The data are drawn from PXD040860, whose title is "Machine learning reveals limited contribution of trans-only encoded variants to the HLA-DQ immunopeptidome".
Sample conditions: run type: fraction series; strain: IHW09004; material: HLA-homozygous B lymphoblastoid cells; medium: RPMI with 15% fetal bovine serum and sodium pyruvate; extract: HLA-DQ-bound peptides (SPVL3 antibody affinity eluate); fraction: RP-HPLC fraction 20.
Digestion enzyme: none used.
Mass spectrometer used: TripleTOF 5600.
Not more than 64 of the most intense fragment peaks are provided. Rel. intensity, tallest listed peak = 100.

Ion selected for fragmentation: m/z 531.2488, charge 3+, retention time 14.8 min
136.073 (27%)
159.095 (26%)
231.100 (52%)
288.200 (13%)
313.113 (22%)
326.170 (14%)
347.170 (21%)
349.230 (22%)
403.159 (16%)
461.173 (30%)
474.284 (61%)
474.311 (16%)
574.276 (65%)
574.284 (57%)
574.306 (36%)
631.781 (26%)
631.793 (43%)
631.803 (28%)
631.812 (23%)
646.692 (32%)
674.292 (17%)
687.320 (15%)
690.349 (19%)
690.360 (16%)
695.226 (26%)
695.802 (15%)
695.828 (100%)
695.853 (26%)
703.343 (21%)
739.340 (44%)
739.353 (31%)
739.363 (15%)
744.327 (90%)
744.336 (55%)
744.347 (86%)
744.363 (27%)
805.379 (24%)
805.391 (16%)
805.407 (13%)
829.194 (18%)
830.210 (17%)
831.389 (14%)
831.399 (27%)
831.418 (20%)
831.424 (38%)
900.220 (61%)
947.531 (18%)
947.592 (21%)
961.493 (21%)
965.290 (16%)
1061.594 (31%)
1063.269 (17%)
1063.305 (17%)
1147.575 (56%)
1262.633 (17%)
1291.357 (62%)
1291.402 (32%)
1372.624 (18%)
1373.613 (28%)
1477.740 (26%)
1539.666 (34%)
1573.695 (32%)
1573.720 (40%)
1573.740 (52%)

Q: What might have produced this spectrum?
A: NSQDWRDSEWIR - 99%

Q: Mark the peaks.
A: 288.200 (y2) | 313.113 (b3-NH3) | 403.159 (int(SEW)) | 474.284 (y3) | 574.284 (y8++) | 631.803 (y9++) | 687.320 (y10-NH3++) | 690.360 (y5) | 695.828 (y10++) | 739.340 (y11++) | 805.379 (y6) | 961.493 (y7) | 1147.575 (y8) | 1372.624 (y10-H2O) | 1373.613 (y10-NH3)

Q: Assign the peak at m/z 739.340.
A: The signal at m/z 739.340 corresponds to y11++, namely the last 11 residues (SQDWRDSEWIR), charge 2+.

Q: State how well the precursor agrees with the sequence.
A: The calculated m/z is 531.2464, so the error is +4.4 ppm.

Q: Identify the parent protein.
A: CD151 antigen (CD151, P48509), residues 160 to 171.